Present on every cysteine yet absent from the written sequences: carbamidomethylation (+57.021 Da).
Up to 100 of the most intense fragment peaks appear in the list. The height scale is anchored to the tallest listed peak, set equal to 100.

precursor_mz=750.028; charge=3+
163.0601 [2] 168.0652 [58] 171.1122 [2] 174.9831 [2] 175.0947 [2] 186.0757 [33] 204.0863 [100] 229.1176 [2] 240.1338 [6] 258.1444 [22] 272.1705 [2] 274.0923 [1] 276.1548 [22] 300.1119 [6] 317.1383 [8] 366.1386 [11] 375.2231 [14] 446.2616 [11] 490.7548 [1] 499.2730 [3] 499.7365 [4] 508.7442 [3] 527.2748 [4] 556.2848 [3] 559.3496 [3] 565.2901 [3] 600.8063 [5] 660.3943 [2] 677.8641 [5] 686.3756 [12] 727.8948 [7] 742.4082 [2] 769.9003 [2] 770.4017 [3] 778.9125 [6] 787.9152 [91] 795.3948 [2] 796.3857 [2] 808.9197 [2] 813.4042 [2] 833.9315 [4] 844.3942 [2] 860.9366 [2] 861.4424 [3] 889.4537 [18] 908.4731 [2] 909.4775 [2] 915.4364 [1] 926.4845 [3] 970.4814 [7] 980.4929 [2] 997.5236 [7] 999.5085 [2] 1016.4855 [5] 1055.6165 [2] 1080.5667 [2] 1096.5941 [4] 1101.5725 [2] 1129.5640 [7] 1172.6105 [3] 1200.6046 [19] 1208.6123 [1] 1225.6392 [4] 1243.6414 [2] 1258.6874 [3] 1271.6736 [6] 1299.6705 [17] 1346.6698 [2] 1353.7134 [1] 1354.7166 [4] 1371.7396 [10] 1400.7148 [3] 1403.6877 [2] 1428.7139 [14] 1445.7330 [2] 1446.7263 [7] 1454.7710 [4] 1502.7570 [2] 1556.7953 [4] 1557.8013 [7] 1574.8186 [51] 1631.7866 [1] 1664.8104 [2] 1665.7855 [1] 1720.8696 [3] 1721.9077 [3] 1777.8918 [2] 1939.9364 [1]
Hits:
  CRPIN(HexNAc2Hex2Fuc1)ATLAVEK (confidence 90%)
Modified residues: an N-glycan of composition HexNAc2Hex2Fuc1 on N5
Share of listed intensity explained: 74%
Bonds covered: 8 of 11
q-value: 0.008
Precursor neutral mass: 2247.062 Da
Stretches of unproven order: C1-R2, P3-I4, N5-A6
Peak annotations:
  204.09 HexNAc
  787.92 Y1++
  168.07 HexNAc-2H2O
  1574.82 Y1+
  186.08 HexNAc-H2O
  258.14 y2-H2O+
  276.15 y2+
  889.45 Y2++
  375.22 y3+
  686.38 Y0++
  366.14 HexHexNAc
  446.26 y4+
  1371.74 Y0+
  317.14 b2+
  997.52 b9+
  970.48 Y3++
  300.11 b2-NH3+
  1096.59 b10+
  1225.64 b11+
  527.27 b4+
  861.44 Y1+Fuc++ M+1
  559.35 y5+
  1720.87 Y1+Fuc+
  926.48 b8+
  499.27 b9++
  171.11 int. AV
  660.39 y6+
  980.49 b9-NH3+
  860.94 Y1+Fuc++
  1777.89 Y2+
  909.48 b8-NH3+
  795.39 b7-H2O+
  229.12 int. VE
  813.40 b7+
  796.39 b7-NH3+
  908.47 b8-H2O+
  1055.62 y10+
  490.75 b9-NH3++
  1939.94 Y3+
  1208.61 b11-NH3+

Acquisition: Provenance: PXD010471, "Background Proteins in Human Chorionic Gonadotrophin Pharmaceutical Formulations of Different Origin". The sample material stems from Homo sapiens. Digestion enzyme: trypsin. Note that the data were acquired on Q Exactive with HCD fragmentation.